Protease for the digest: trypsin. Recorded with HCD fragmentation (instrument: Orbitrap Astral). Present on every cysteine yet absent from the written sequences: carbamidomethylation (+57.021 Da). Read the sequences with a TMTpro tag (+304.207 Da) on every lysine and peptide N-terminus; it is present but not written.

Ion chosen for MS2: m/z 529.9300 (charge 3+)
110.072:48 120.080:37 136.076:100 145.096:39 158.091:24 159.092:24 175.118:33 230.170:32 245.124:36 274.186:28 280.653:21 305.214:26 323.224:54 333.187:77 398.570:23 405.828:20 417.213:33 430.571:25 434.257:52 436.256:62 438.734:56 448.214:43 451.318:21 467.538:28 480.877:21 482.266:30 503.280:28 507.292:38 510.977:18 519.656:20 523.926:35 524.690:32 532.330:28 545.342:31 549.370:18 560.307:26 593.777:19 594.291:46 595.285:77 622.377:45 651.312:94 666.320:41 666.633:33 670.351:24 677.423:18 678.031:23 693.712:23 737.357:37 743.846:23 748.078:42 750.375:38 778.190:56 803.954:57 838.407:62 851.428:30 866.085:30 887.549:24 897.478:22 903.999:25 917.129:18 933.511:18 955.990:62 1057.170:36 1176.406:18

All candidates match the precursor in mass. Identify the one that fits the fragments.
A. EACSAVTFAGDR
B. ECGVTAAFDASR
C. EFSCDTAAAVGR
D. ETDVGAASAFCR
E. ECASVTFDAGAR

Answer B: ECGVTAAFDASR. Matched b and y ion counts: 3 for A, 12 for B, 2 for C, 2 for D and 6 for E.

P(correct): 0.99
Fragment matches: immonium F 120.080, y(1)-NH3 158.091, y(1) 175.118, y(2)-NH3 245.124, intact tag 305.214, y(3) 333.187, b(1) 434.257, y(4) 448.214, p-H2O(3+) 523.926, b(2) 594.291, y(5) 595.285, b(3) 651.312, y(6) 666.320, y(7) 737.357, b(4) 750.375, y(8) 838.407, b(5) 851.428